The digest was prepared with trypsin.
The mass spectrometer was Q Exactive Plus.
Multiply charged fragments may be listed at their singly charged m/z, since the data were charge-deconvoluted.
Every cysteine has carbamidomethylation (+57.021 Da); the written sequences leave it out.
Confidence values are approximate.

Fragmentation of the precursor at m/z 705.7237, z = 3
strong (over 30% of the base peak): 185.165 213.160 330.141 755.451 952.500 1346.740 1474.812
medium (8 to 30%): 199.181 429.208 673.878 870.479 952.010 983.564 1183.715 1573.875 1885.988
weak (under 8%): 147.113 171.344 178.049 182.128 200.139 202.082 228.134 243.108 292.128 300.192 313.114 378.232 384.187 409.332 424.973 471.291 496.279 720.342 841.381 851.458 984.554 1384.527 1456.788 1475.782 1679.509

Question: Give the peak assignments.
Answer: [(147.113, "y1"), (471.291, "y4"), (755.451, "y6"), (378.232, "y6²⁺"), (870.479, "y7"), (983.564, "y8"), (1346.740, "y11"), (673.878, "y11²⁺"), (1474.812, "y12"), (1573.875, "y13"), (851.458, "y14²⁺"), (952.010, "y16²⁺"), (213.160, "b2"), (300.192, "b3"), (1456.788, "y12-H2O"), (1885.988, "y16-NH3"), (185.165, "a2"), (200.139, "int(QV-CO)"), (202.082, "int(SN)"), (228.134, "int(QV)"), (243.108, "int(NQ)"), (292.128, "int(QY)"), (330.141, "int(SNQ)"), (429.208, "int(VSNQ)")]

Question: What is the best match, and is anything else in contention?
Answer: IVSNQVQYSIIDQRPQVK (prob. 99%)

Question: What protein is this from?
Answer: Oxidoreductase, aldo/keto reductase family (NVIE_028260, A0A060HPN4), residues 168 to 185.

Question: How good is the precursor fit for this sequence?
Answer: m/z calculated: 705.7234. Resulting error: +0.4 ppm.